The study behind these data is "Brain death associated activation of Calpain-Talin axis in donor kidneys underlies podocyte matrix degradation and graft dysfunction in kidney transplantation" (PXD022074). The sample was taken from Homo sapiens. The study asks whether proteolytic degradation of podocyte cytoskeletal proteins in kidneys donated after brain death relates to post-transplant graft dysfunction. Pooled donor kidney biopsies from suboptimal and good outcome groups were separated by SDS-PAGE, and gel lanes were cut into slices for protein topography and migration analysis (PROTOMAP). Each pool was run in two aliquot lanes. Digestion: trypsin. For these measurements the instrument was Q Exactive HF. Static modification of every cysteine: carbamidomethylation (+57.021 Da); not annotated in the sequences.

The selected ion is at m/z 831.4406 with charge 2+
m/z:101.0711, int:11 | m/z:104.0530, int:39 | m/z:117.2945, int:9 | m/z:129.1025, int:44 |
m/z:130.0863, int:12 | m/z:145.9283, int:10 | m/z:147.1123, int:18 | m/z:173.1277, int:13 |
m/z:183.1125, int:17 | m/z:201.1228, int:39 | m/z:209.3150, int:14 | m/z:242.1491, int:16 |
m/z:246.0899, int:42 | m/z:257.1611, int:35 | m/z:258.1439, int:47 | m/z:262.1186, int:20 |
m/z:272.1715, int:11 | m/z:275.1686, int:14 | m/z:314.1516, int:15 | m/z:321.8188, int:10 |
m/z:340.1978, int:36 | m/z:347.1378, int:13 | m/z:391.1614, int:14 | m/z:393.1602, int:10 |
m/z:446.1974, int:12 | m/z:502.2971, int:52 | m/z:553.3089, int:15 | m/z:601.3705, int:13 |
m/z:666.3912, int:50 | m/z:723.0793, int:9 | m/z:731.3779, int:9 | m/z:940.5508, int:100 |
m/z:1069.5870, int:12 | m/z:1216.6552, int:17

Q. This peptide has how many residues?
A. It has 14 residues.

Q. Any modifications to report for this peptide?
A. Negative.

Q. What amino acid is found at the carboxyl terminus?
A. That is lysine (K).

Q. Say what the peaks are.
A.
| m/z | ion |
|---|---|
| 147.1123 | y1 |
| 275.1686 | y2 |
| 502.2971 | y4 |
| 601.3705 | y5 |
| 940.5508 | y8 |
| 1069.5870 | y9 |
| 1216.6552 | y10 |
| 731.3779 | y12 2+ |
| 201.1228 | b2 |
| 129.1025 | y1-H2O |
| 130.0863 | y1-NH3 |
| 257.1611 | y2-H2O |
| 258.1439 | y2-NH3 |
| 183.1125 | b2-H2O |
| 314.1516 | b3-H2O |
| 173.1277 | a2 |
| 242.1491 | internal-IQ |
| 246.0899 | internal-MN |
| 262.1186 | internal-NF |
| 340.1978 | internal-PNK |
| 347.1378 | internal-TMN |
| 391.1614 | internal-NFE |
| 393.1602 | internal-MNF |
| 553.3089 | internal-PNKVN |
| 666.3912 | internal-PNKVNI |
| 101.0711 | imm Q |
| 104.0530 | imm M |

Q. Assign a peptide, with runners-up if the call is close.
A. {"VTMNFEPNKVNIQK": "99%"}